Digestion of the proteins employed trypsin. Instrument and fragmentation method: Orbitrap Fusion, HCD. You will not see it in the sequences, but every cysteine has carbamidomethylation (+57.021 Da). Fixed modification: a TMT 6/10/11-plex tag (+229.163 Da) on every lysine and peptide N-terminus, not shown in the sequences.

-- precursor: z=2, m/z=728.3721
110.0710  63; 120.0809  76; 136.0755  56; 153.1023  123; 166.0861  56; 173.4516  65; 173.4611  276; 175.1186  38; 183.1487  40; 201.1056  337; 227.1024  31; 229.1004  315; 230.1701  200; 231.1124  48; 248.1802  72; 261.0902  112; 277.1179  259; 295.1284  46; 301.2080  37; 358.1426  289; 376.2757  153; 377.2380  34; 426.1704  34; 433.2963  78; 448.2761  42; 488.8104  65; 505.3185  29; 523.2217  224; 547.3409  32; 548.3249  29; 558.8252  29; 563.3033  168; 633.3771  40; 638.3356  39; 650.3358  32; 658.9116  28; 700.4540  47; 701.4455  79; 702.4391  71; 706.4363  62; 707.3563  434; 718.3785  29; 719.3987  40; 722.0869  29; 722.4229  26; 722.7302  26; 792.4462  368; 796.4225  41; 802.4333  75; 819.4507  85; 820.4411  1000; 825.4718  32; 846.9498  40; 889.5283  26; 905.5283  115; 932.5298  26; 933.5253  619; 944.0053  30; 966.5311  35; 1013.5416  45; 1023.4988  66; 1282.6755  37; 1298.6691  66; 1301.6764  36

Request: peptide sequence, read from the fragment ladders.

A precursor at m/z 728.3721 with charge 2+ means a neutral mass of 1454.730 Da.

y series, C-terminal residue first, counted from water plus a proton (19.018):
y1 166.0861: +147.0683 = F
y2 295.1284: +129.0423 = E
y3 426.1704: +131.0420 = M
y4 523.2217: +97.0513 = P
Delta (MH+ - last y): 932.52 = an unassigned stretch

Stepping through the b ions from the N-terminus, beginning from a proton (1.007):
b1 301.2080: +300.2007 = A with the terminal +229.16
b2 448.2761: +147.0681 = F
b3 563.3033: +115.0272 = D
b4 650.3358: +87.0325 = S
b5 707.3563: +57.0205 = G
b6 820.4411: +113.0848 = L/I
b7 933.5253: +113.0842 = L/I

Matched to AFDSGIIPMEF, 1454.732 Da calc. These steps cannot tell L from I.

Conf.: 0.99
Fragment assignments:
b6: 820.4411
b7: 933.5253
b5: 707.3563
a6: 792.4462
int(PM-CO): 201.1056
int(PM): 229.1004
int(PME): 358.1426
y2-H2O: 277.1179
y4: 523.2217
cleaved tag: 230.1701
b3: 563.3033
a7: 905.5283
int(ME): 261.0902
imm(F): 120.0809
b6-H2O: 802.4333
y1: 166.0861
y2: 295.1284
b2: 448.2761
b1: 301.2080
y3: 426.1704
b4: 650.3358